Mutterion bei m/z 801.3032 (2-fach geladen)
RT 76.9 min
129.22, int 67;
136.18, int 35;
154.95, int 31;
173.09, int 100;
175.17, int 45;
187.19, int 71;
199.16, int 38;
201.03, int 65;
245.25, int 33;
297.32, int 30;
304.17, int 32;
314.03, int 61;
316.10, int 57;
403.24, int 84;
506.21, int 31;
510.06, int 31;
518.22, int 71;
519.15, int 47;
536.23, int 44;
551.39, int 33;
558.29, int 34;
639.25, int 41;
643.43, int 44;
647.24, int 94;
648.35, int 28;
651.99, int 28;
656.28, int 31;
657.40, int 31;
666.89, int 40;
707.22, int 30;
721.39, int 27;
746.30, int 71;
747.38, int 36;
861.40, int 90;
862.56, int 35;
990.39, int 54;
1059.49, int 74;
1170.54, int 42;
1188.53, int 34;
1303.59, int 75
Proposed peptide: AEDES[Phospho]EDVEDVER (prob. 99%)
Mods: phosphorylation on S5 | Formula: C59H93N16O34P | Precursor error: +8.8 ppm | Matched intensity: 55% | Bond coverage: 10 of 12 | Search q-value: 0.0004 | From protein: Ubiquitin-conjugating enzyme E2-34 kDa (CDC34, P14682) | Protein's organism: Saccharomyces cerevisiae | Measured neutral mass: 1600.592 Da | Order not shown by the fragments: A1-E2, E4-S5
Identified fragments:
175.17 y1
304.17 y2
403.24 y3
518.22 y4
647.24 y5
746.30 y6
861.40 y7
990.39 y8
201.03 b2
316.10 b3
1059.49 y9-H3PO4
1188.53 y10-H3PO4
1303.59 y11-H3PO4
651.99 y11-H3PO4^2+
173.09 a2
648.35 y5 13C
747.38 y6 13C
862.56 y7 13C

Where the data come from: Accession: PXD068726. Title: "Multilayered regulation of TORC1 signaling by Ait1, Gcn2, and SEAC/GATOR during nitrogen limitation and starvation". Origin (species): Saccharomyces cerevisiae. Proteins reduced/alkylated (TCEP, iodoacetamide), digested with LysC then trypsin, C18 desalted, phosphopeptides enriched with Ti(IV)-IMAC (flow-through kept for total protein); label-free LC-MS/MS on Orbitrap Fusion Lumos. Cleavage enzyme: trypsin. Spectra from Orbitrap Fusion Lumos. Expect fragment mass errors of up to 0.5 m/z.